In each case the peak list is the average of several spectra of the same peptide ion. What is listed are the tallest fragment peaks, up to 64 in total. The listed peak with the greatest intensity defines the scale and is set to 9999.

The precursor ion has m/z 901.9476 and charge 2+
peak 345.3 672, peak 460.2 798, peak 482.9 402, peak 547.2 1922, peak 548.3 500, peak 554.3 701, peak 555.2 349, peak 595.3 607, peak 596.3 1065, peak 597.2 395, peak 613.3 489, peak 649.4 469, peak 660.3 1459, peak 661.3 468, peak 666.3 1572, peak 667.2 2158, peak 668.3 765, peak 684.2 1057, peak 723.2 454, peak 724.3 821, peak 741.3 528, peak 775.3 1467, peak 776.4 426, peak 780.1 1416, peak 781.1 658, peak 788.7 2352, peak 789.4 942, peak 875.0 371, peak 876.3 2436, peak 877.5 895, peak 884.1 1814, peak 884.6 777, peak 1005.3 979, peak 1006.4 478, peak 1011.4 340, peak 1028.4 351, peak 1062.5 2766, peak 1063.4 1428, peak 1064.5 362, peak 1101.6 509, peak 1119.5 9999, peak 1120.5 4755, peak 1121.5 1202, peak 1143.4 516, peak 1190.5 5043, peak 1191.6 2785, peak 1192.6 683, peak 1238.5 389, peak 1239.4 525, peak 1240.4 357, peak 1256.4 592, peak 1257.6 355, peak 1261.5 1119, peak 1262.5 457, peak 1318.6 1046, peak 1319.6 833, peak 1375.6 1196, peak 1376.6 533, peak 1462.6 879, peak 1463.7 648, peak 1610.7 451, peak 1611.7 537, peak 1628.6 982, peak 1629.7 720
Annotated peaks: y3 = 345.3 | y4 = 460.2 | y5 = 547.2 | y6 = 660.3 | y7 = 775.3 | y8 = 876.3 | y9 = 1005.3 | y10 = 1062.5 | y11 = 1119.5 | y12 = 1190.5 | y13 = 1261.5 | y14 = 1318.6 | y15 = 1375.6 | y16 = 1462.6 | y17++ = 788.7 | b7 = 613.3 | b8 = 684.2 | b9 = 741.3 | b12 = 1028.4 | b13 = 1143.4 | b14 = 1256.4 | b18 = 1628.6 | b7-H2O = 595.3 | b7-NH3 = 596.3 | b8-H2O = 666.3 | b8-NH3 = 667.2 | b9-NH3 = 724.3 | b12-NH3 = 1011.4 | b14-H2O = 1238.5 | b18-H2O = 1610.7 | b18-NH3 = 1611.7 | y5 M+1 = 548.3 | b7-NH3 M+1 = 597.2 | y6 M+1 = 661.3 | b8-NH3 M+1 = 668.3 | y7 M+1 = 776.4 | y9 M+1 = 1006.4 | y10 M+1 = 1063.4 | y11 M+1 = 1120.5 | y12 M+1 = 1191.6 | b14 M+1 = 1257.6 | y13 M+1 = 1262.5 | y14 M+1 = 1319.6 | y15 M+1 = 1376.6 | y16 M+1 = 1463.7 | b18 M+1 = 1629.7
Candidates:
#1 LINSGGAAGGETDLSDAVR 99%
Chemical formula: C73H123N23O30; Calculated mass: 1801.8806 Da; Share of listed intensity explained: 83%

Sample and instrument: The biological material was derived from Escherichia coli. Fragmentation used: CID. The fragment scans are low resolution (about ±0.5 m/z).